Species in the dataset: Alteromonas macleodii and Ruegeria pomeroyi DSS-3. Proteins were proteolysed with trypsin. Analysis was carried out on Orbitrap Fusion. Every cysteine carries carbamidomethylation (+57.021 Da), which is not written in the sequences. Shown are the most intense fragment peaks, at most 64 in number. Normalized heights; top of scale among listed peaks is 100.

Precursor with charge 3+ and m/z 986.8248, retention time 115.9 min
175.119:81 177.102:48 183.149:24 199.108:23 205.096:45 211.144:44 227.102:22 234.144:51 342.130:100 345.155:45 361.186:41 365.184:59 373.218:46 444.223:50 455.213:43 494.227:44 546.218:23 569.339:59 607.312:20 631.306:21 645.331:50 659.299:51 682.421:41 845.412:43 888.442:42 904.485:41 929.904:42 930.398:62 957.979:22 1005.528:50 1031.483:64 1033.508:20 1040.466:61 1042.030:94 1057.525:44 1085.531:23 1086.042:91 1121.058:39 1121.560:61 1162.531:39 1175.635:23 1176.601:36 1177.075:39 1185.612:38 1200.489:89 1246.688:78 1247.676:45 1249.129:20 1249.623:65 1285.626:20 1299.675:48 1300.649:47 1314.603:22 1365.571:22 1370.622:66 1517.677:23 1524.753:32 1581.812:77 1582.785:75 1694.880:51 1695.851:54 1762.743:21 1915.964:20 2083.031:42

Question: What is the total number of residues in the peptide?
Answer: Residues: 29.

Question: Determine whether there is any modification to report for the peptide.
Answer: None to report.

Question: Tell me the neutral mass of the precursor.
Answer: The expression (m/z − 1.00728) × 3 evaluates to 2957.453 Da.

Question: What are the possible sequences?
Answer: GFGTVGAQASPAGYLGYDAGLTPRFDLEK
Confidence in the match: very high, 99%
Alternatives: none

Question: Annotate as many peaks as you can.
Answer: y19 2+ (1042.030); y11 (1246.688); y14 (1581.812); y21 2+ isotope (1121.560); y15 (1694.880); b5-H2O (444.223); y8 (1005.528); a2 (177.102); b2 (205.096); b4-H2O (345.155); y19 (2083.031); y7 (904.485); y21 2+ (1121.058); y22-NH3 2+ (1176.601); y13 (1524.753); y10 (1175.635); y20 2+ (1085.531); y17 2+ (957.979); y24 2+ (1249.129); b26 2+ (1285.626); y19-NH3 2+ (1033.508)

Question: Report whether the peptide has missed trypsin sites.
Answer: It contains 1, located after R24.